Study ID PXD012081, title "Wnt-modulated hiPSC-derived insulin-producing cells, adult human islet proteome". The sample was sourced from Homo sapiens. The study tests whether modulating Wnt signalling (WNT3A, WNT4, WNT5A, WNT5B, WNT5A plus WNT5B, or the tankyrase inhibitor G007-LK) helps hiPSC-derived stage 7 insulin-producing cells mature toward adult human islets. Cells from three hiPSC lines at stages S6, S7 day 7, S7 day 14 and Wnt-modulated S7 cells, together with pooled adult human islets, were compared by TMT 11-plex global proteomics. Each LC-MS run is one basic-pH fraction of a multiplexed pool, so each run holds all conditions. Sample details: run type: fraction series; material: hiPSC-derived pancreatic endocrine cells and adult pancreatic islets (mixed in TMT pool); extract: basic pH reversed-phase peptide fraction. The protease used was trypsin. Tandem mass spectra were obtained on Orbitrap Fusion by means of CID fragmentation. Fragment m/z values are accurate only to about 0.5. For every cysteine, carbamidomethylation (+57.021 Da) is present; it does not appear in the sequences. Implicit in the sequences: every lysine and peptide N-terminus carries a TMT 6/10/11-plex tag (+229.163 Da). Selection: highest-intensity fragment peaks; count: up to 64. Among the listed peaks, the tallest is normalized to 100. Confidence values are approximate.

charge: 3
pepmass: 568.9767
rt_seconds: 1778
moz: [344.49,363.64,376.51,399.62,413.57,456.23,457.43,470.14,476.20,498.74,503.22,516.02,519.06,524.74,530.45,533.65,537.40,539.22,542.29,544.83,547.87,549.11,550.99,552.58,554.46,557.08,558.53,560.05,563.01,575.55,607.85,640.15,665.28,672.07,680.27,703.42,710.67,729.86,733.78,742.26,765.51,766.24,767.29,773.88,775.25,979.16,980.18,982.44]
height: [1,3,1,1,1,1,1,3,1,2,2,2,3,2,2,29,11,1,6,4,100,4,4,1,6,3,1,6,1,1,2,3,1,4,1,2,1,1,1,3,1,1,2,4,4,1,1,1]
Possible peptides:
- ARPATVLGAM(+15.99)EMGR (long shot)
- ARPATVLGAMEM(+15.99)GR (long shot)
Positional isomers that this scan does not fully resolve.
Neutral mass: 1703.908 Da
Labelled peaks (top candidate): 470.14 is b(7)^2, 533.65 is b(9)^2, 537.40 is b(3)-17, 554.46 is b(3), 672.07 is b(11)^2